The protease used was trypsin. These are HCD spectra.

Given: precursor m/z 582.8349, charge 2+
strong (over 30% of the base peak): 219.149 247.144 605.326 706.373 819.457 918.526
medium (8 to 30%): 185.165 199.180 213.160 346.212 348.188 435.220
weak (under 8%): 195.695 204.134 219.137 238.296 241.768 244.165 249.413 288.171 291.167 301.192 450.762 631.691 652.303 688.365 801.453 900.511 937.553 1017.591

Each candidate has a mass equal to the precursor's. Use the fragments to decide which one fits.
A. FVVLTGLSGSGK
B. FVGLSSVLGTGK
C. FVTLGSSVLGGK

Candidate A.

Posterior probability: 0.99
Ions assigned: 219.149 is a2, 247.144 is b2, 918.526 is y10, 706.373 is y8, 819.457 is y9, 605.326 is y7, 435.220 is y5, 346.212 is b3, 348.188 is y4, 185.165 is internal VL-CO, 213.160 is internal VL, 291.167 is y3, 1017.591 is y11, 900.511 is y10-H2O, 688.365 is y8-H2O, 450.762 is y10-H2O 2+, 801.453 is y9-H2O, 204.134 is y2